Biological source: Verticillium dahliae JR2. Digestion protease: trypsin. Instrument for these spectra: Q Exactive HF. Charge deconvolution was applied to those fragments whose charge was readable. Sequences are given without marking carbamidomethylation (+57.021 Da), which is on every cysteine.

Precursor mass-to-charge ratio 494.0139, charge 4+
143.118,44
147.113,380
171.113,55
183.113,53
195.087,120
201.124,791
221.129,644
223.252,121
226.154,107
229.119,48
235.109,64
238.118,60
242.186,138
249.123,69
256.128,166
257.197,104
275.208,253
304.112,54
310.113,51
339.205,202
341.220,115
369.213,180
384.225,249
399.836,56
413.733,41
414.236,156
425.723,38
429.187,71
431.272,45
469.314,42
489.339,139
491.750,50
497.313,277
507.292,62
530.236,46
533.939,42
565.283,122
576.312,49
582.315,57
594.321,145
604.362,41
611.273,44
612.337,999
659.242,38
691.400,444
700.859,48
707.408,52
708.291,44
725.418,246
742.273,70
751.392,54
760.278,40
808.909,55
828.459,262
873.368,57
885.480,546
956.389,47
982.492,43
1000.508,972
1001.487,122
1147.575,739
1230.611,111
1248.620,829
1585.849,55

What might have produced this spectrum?
1. DLKPTGLTFDGHSDTLKK - 0.99

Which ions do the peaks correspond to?
int(GL-CO) = 143.118 | y1+ = 147.113 | int(GL) = 171.113 | int(GH) = 195.087 | a2+ = 201.124 | int(TF-CO) = 221.129 | int(KP) = 226.154 | b2+ = 229.119 | int(PTG-H2O) = 238.118 | int(LK) = 242.186 | int(TF) = 249.123 | int(PTG) = 256.128 | y2-H2O+ = 257.197 | y2+ = 275.208 | int(SDT) = 304.112 | int(DGH) = 310.113 | b3-H2O+ = 339.205 | int(PTGL) = 369.213 | int(KPTG) = 384.225 | b8++ = 413.733 | y4+ = 489.339 | y9-H2O++ = 491.750 | y10-H2O++ = 565.283 | y16+++ = 582.315 | b6-H2O+ = 594.321 | y5+ = 604.362 | b6+ = 612.337 | y6+ = 691.400 | y13-H2O++ = 700.859 | b7-H2O+ = 707.408 | b7+ = 725.418 | y14-H2O++ = 751.392 | y7+ = 828.459 | y8+ = 885.480 | y9-H2O+ = 982.492 | y9+ = 1000.508 | y10+ = 1147.575 | y11-H2O+ = 1230.611 | y11+ = 1248.620